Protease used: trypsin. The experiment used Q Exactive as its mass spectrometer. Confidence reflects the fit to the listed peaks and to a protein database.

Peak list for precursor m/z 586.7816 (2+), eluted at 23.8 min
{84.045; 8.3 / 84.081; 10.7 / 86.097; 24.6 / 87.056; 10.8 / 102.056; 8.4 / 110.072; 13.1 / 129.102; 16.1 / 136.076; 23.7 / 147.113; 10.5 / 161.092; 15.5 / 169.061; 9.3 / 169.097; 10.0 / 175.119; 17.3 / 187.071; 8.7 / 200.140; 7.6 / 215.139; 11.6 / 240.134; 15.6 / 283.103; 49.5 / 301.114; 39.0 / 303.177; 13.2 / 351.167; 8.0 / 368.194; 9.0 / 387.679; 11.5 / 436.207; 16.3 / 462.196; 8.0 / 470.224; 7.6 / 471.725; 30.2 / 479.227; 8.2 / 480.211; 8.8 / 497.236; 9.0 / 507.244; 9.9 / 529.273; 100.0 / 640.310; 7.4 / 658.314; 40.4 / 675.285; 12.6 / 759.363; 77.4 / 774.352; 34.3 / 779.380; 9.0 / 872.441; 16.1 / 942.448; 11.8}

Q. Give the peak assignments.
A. E-H2O immonium at 84.045; L/I immonium at 86.097; N immonium at 87.056; a1 at 102.056; b2-H2O at 169.061; y1 at 175.119; b2 at 187.071; internal LT at 215.139; b3-H2O at 283.103; b3 at 301.114; y3 at 303.177; b5-H2O at 497.236; y5 at 529.273; y6-H2O at 640.310; y6 at 658.314; y7 at 759.363; y8 at 872.441

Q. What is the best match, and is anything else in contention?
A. EGNLTEPEAGR (confident, 99%)

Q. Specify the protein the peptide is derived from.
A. M15 family peptidase (EHO51_05005, A0A3G8M3B3, Methylocystis rosea), residues 161 to 171.

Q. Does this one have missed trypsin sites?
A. No site was missed.

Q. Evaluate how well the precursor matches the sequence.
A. That is an error of +1.5 ppm, since the calculated m/z is 586.7807.